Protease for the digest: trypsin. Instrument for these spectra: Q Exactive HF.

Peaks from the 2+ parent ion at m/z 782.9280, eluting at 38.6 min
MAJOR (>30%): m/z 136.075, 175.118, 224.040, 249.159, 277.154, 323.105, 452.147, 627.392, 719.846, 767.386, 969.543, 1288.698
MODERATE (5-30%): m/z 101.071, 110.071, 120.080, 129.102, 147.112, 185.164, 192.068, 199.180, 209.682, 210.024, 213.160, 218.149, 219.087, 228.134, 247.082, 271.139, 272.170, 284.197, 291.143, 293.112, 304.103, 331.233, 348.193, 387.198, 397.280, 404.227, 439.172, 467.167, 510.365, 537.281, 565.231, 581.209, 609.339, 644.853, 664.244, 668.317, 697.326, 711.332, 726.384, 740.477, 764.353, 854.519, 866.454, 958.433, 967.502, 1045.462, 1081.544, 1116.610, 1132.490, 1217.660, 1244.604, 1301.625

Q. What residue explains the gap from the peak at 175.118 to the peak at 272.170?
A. The distance between the peaks is 97.052, which fits the residue mass of proline (P), 97.053.

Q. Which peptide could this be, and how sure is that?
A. IYATFDNIGGLKPR (almost certain, 99%)

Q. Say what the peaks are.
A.
  120.080 immonium F
  136.075 immonium Y
  175.118 y1
  228.134 int(IGG)
  249.159 a2
  272.170 y2
  277.154 b2
  348.193 b3
  609.339 y11++
  627.392 y6
  644.853 y12++
  711.332 b6
  726.384 y13++
  740.477 y7
  854.519 y8
  969.543 y9
  1116.610 y10
  1217.660 y11
  1288.698 y12

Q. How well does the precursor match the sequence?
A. The expected m/z is 782.9277, making the error +0.3 ppm.

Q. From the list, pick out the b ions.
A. b2, b3 and b6.